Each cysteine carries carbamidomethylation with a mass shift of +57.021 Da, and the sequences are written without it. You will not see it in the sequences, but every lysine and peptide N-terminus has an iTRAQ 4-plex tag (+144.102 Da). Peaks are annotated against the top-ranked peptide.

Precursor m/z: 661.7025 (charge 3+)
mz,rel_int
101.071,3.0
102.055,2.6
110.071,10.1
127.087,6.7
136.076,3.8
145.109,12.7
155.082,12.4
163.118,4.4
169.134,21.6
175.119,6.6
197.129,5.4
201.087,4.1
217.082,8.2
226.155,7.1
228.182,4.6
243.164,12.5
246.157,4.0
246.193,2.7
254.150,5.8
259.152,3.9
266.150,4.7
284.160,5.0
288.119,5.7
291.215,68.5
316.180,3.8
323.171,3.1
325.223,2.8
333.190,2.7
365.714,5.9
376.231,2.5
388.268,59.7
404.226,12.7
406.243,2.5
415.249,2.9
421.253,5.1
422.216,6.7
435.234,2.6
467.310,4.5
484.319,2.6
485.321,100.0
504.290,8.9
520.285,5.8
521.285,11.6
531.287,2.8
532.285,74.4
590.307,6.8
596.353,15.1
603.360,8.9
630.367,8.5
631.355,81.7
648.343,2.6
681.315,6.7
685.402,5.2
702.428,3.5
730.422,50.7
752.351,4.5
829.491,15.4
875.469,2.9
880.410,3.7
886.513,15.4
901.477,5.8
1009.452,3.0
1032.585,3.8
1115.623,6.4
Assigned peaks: 101.071 -> imm(Q), 102.055 -> imm(E), 127.087 -> GP-CO internal, 145.109 -> whole tag, 155.082 -> GP internal, 169.134 -> PV-CO internal, 197.129 -> PV internal, 201.087 -> EA internal, 217.082 -> SE internal, 243.164 -> y(3)²⁺, 246.157 -> b(1), 254.150 -> VGP internal, 266.150 -> PVS-H2O internal, 284.160 -> PVS internal, 288.119 -> SEA internal, 291.215 -> y(1), 333.190 -> b(2), 376.231 -> a(3), 388.268 -> y(2), 404.226 -> b(3), 467.310 -> y(3)-H2O, 485.321 -> y(3), 504.290 -> a(4), 532.285 -> b(4), 596.353 -> y(4)-H2O, 603.360 -> a(5), 631.355 -> b(5), 685.402 -> y(5), 702.428 -> a(6), 730.422 -> b(6), 829.491 -> b(7), 886.513 -> b(8), 901.477 -> y(7)
Leading candidate: TSAQVVVGPVSEAEPPK
How sure: secure
Elemental formula: C82[13C]6H147N21[15N]2O28
Protein: Calcium-binding tyrosine phosphorylation-regulated protein (Cabyr, Q9D424)

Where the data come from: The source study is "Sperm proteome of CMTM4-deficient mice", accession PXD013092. The sample was prepared from Mus musculus. The protein sample was treated with trypsin for digestion. Spectrometer: Q Exactive.